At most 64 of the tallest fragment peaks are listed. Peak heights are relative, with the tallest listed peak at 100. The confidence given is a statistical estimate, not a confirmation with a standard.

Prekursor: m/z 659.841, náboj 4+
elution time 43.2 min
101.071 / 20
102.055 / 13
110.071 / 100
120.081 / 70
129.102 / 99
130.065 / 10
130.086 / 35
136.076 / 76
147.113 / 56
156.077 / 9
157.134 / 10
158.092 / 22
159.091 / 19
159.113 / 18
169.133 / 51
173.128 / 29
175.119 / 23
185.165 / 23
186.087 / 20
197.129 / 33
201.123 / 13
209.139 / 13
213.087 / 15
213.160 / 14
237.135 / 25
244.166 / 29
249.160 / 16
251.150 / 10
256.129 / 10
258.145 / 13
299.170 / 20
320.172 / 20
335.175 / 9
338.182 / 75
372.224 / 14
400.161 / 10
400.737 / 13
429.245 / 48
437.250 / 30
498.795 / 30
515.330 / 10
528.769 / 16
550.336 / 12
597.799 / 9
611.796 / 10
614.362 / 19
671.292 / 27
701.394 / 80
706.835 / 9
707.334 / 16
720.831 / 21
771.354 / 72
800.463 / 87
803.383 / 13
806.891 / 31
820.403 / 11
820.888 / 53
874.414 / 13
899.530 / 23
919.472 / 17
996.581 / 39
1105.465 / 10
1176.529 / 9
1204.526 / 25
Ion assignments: Q immonium 101.07, H immonium 110.07, F immonium 120.08, y1-H2O+ 129.10, y1-NH3+ 130.09, y1+ 147.11, internal VP-CO 169.13, a2+ 173.13, internal VL-CO 185.17, internal VP 197.13, b2+ 201.12, internal HV-CO 209.14, internal VL 213.16, internal HV 237.14, internal LH 251.15, y2-NH3+ 258.15, y5-NH3++ 299.17, b3-H2O+ 320.17, b3+ 338.18, y3+ 372.22, internal HFD 400.16, y7++ 400.74, y4+ 429.25, b4+ 437.25, y9++ 498.80, b5+ 550.34, b11++ 611.80, y5+ 614.36, y6+ 701.39, b14++ 771.35, y7+ 800.46, b15++ 820.89, y8+ 899.53, y9+ 996.58
Possible peptides:
- SLHVLDTFDGHFDGVPVVSK[Carbamidomethyl]GPQK (fairly confident, 90%)
Chemical formula: C119H182N32O36; Theoretical neutral mass: 2635.3395 Da; Explained intensity: 70%; Neutral mass: 2635.335 Da; Residues the ladder does not order: S1-L2, D6-H11, F12-G14, P22-Q23

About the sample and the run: The peptides come from proteins digested with trypsin. Data were collected on Q Exactive HF-X.